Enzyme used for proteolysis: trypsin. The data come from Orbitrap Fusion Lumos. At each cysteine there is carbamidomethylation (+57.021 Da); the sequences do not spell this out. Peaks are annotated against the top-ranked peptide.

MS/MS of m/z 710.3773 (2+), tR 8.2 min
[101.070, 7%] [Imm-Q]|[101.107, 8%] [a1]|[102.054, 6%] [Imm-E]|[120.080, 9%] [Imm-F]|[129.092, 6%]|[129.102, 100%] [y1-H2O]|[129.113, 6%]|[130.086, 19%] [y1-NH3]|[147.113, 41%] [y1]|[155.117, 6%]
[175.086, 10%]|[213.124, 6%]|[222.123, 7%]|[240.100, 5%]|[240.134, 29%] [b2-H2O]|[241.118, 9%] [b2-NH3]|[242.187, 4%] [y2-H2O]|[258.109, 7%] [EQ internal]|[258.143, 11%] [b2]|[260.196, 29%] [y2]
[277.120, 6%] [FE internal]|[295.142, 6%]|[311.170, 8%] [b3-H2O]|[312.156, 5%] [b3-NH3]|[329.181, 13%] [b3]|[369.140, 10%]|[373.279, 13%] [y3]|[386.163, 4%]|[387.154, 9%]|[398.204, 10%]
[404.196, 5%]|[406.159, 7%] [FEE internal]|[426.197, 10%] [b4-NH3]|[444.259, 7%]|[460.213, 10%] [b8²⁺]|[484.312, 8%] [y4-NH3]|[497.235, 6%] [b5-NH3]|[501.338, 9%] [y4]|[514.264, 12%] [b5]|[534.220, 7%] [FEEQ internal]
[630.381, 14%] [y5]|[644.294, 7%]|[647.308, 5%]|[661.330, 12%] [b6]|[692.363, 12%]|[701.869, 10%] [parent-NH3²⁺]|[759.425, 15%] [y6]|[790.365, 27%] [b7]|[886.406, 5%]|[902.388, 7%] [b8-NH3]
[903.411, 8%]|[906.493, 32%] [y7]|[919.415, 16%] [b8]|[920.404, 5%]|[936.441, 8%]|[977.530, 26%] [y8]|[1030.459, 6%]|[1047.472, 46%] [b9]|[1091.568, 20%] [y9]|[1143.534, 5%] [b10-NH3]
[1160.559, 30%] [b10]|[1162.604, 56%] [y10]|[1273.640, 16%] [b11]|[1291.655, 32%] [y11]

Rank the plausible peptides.
KEANAFEEQLLK (0.99)

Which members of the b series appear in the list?
b2, b3, b5, b6, b7, b8, b9, b10 and b11.